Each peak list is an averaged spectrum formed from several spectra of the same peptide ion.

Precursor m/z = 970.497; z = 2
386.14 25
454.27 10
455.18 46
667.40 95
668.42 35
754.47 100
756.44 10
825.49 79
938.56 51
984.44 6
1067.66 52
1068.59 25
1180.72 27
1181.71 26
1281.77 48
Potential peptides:
1. [+42.0106]-ASANSWTLEIASPVAPQR - very likely, 90%
Modifications: acetylation on the N-terminus
Calculated mass: 1938.9799 Da
Matched intensity: 94%
Cleavages seen: 8 of 17
Peak labels: 754.47 (y7); 667.40 (y6); 825.49 (y8); 1067.66 (y10); 938.56 (y9); 1281.77 (y12); 455.18 (b5-H2O); 668.42 (y6 13C); 1180.72 (y11); 1068.59 (y10 13C); 386.14 (b4); 454.27 (y4-NH3); 984.44 (b9-H2O)

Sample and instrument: The specimen is from Zea mays. Ions fragmented via HCD. The fragment scans are low resolution (about ±0.5 m/z).